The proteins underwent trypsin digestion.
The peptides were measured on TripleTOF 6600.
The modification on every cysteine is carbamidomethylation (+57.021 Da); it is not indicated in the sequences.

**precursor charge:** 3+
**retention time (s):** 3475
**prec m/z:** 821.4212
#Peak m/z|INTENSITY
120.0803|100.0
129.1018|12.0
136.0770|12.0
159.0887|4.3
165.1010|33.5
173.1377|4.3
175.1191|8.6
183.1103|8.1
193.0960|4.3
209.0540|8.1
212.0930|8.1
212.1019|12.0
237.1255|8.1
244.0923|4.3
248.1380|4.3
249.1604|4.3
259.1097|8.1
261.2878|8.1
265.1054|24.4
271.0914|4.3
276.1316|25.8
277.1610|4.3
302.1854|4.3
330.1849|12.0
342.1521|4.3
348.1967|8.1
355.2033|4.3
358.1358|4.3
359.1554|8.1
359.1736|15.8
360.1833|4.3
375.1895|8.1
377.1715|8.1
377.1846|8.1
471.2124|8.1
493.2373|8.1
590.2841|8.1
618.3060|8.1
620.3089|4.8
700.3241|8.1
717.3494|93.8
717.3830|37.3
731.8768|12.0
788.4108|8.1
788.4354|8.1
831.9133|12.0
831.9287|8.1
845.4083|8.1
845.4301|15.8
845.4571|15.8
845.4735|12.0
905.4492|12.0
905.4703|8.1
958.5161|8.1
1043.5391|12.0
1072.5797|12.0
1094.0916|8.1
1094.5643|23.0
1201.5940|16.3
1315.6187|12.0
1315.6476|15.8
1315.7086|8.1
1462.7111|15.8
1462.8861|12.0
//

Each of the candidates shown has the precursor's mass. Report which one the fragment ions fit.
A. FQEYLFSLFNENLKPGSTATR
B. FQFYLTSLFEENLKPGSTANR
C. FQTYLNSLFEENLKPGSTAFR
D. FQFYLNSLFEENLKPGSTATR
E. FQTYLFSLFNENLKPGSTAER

E, that is, FQTYLFSLFNENLKPGSTAER. The counts of b and y ions that match are 3 for A, 8 for B, 6 for C, 3 for D and 19 for E.

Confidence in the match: 0.99
What each peak is: 120.08 F immonium; 717.35 y7; 276.13 b2; 1201.59 y11; 359.17 y7(2+); 845.46 y8; 1315.65 y12; 1462.71 y13; 136.08 Y immonium; 330.18 internal-LFS-H2O; 731.88 y13(2+); 1043.54 y18(2+); 1072.58 y10; 175.12 y1; 259.11 b2-NH3; 348.20 internal-LFS; 375.19 y3; 377.18 b3; 700.32 y7-NH3; 788.41 y14(2+); 831.93 y15(2+); 905.47 y16(2+); 958.52 y9; 1094.09 y19(2+); 620.31 y6; 244.09 internal-NE; 248.14 a2; 358.14 internal-NEN